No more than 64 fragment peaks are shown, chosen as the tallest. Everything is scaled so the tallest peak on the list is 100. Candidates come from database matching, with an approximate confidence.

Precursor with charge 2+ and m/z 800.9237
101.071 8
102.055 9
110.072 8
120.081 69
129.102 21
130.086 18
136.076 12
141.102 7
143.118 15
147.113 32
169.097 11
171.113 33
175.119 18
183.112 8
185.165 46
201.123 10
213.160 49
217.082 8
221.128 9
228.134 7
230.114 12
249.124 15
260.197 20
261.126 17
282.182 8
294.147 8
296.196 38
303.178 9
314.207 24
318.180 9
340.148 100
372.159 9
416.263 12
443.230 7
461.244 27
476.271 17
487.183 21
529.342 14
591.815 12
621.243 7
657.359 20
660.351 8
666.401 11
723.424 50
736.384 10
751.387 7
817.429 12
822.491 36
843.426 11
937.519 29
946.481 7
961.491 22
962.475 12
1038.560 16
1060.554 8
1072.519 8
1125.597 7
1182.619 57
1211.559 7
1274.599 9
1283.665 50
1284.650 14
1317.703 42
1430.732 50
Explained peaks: 120.081 -> imm. F, 1182.619 -> y11, 1430.732 -> y13, 723.424 -> y6, 1283.665 -> y12, 822.491 -> y7, 171.113 -> b2, 937.519 -> y8, 175.119 -> y1, 1038.560 -> y9, 143.118 -> a2, 249.124 -> int FT, 529.342 -> y4, 416.263 -> y3, 591.815 -> y11++, 666.401 -> y5, 318.180 -> b3, 221.128 -> int FT-CO, 303.178 -> y2, 110.072 -> imm. H, 217.082 -> int TD, 101.071 -> imm. Q, 1125.597 -> y10, 751.387 -> y14++
Match: VAFTGSTDVGHLIQR [firm]
Mods: none
Molecular formula: C70H113N21O22
Calculated monoisotopic mass: 1599.8369 Da
Precursor error: -2.5 ppm
Backbone bonds with an ion: 14 of 14
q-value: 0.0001

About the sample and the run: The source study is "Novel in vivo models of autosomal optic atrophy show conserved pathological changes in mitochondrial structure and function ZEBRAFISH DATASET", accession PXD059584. Species: Danio rerio. The study tests how loss of Opa1, the gene behind autosomal optic atrophy, affects mitochondrial proteins in vivo, using zebrafish opa1 crispant larvae. Heads of opa1 crispant and buffer-injected control larvae at about 123 hours post fertilisation were compared by label-free proteomics. The enzyme used for digestion was trypsin. The mass spectrometer was Q Exactive. These are deconvoluted peaks, so an ion of higher charge, the precursor included, can appear at its 1+ m/z.